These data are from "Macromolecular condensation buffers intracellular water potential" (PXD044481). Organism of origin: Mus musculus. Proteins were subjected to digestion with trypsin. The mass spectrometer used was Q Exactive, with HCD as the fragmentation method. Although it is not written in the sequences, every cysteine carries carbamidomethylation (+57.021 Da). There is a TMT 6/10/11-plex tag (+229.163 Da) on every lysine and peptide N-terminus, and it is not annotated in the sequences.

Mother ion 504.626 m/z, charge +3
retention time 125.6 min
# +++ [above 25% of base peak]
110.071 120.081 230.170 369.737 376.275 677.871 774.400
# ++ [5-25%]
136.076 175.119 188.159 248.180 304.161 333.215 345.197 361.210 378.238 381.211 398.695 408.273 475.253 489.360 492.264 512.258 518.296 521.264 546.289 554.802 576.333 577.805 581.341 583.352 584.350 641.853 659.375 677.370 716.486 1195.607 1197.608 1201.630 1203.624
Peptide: MNALDLNLK with a sodium ion in place of a proton (+21.982 Da); the site is not settled [0.90]
Protein: Heme oxygenase 2 (Hmox2, O70252) | Position in protein: 205-213 | Measured neutral mass: 1510.856 Da
Marked peaks:
* 230.170 = cleaved tag
* 376.275 = y1
* 716.486 = y4
* 546.289 = b3
* 475.253 = b2
* 361.210 = b1
* 489.360 = y2
* 333.215 = a1
* 518.296 = a3
* 576.333 = y8 2+
* 659.375 = b4